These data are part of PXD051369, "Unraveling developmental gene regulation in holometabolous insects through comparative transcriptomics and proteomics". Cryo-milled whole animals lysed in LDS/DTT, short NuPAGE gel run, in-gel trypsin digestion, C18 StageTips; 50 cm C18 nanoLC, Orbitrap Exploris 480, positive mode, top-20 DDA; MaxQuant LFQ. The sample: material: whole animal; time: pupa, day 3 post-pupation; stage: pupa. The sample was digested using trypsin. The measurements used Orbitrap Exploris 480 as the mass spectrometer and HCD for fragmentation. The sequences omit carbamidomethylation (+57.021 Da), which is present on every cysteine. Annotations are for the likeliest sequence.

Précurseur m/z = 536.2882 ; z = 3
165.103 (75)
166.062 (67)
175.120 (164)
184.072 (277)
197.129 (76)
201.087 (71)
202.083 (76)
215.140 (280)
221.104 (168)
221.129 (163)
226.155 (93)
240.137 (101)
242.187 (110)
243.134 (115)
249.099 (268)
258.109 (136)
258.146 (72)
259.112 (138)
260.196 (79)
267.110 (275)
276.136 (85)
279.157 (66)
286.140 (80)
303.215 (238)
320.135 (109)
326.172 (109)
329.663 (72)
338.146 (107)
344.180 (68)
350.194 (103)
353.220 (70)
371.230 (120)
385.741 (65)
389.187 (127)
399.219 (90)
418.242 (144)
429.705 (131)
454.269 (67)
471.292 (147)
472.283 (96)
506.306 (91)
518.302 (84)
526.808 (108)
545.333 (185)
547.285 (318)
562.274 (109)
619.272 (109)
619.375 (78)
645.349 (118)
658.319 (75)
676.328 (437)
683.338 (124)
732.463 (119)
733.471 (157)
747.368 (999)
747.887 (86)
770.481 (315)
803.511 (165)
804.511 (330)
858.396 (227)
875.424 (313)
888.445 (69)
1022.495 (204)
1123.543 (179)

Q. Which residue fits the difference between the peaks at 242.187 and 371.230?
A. gap=129.043; residue=glutamate (E); residue mass=129.043

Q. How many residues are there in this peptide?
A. The peptide has 13 residues.

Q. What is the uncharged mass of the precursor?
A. In daltons, 1605.843, from (m/z − 1.00728) × 3.

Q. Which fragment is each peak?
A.
* 303.215 = y2 +RK
* 418.242 = y3 +D
* 547.285 = y4 +E
* 676.328 = y5 +E
* 747.368 = y6 +A
* 875.424 = y7 +Q
* 1022.495 = y8 +F
* 1123.543 = y9 +T
* 562.274 = y9^2
* 683.338 = y11^2 +EL
* 242.187 = b2 +IK
* 371.230 = b3 +E
* 658.319 = y5-H2O
* 329.663 = y5-H2O^2
* 858.396 = y7-NH3
* 429.705 = y7-NH3^2
* 353.220 = b3-H2O
* 326.172 = int. ELT-H2O
* 344.180 = int. ELT

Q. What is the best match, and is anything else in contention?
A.
1. IKELTFQAEEDRK - 99%

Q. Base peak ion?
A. It is y6 at m/z 747.368: the last 6 residues (AEEDRK), charge 1+.

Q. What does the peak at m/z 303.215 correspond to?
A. m/z: 303.215 | Ion: y2 | Description: the last 2 residues (RK), charge 1+